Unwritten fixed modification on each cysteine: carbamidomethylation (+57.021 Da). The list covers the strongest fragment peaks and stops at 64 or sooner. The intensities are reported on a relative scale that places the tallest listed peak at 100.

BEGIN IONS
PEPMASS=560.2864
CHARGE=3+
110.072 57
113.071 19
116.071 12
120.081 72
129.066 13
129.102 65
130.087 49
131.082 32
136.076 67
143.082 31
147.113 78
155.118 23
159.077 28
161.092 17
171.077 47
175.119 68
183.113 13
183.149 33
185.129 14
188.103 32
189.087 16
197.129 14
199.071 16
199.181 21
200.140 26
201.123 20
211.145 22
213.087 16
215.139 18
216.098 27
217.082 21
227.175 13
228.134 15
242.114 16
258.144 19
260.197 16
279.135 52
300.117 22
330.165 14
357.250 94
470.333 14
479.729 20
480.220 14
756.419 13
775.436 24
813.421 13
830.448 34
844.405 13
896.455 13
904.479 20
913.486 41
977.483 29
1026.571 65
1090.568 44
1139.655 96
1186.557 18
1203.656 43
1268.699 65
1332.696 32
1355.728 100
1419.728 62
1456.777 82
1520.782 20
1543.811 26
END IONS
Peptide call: ASTSELLM(ox)GLEEARR 99%
Molecular formula: C68H119N21O26S | Theoretical neutral mass: 1677.8356 Da | Mass error: +1.1 ppm | Intensity explained: 42% | Bond coverage: 8 of 14 | Stretches of unproven order: A1-S2, G9-R14
Ion assignments: a2 at 131.082, b2 at 159.077, y1 at 175.119, b3-H2O at 242.114, y7-NH3 at 813.421, y7 at 830.448, y8-CH4SO at 913.486, y8 at 977.483, y9-CH4SO at 1026.571, y9 at 1090.568, y10-CH4SO at 1139.655, y10 at 1203.656, y11-CH4SO at 1268.699, y11 at 1332.696, y12-CH4SO at 1355.728, y12 at 1419.728, y13-CH4SO at 1456.777, y13 at 1520.782, y14-CH4SO at 1543.811

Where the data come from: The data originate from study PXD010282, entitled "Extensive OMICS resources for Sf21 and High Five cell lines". Species listed for the study: Spodoptera frugiperda and Trichoplusia ni. Digestion of the proteins employed trypsin. The software merged each recognised isotope cluster into one peak at charge 1.